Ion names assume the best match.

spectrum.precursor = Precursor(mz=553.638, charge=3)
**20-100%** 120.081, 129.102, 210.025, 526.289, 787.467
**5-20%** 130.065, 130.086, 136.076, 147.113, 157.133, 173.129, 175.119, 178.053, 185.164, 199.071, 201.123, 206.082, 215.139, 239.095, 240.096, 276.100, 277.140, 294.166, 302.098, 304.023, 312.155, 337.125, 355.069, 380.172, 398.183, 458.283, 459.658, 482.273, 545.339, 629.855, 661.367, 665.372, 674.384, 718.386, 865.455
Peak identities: 175.119 = y(1); 545.339 = y(5); 674.384 = y(6); 787.467 = y(7); 458.283 = y(8)²⁺; 629.855 = y(11)²⁺; 665.372 = y(12)²⁺; 199.071 = b(2)-H2O; 312.155 = b(3)-H2O
Assignment: ESLADDLKIESLGLR
Confidence: 99%
PTMs: none
Calculated monoisotopic mass: 1657.8887 Da
Intensity explained: 19%
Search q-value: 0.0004
Protein's organism: Homo sapiens
Order taken from the database: E1-L3, D5-L7, S11-L14

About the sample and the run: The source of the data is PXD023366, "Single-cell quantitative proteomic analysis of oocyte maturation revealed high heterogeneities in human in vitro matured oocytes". This one is from Homo sapiens. The sample: material: oocyte (single cell); time: metaphase II; treatment: in vitro maturation. Cleaved with trypsin. Instrument: Q Exactive HF, HCD.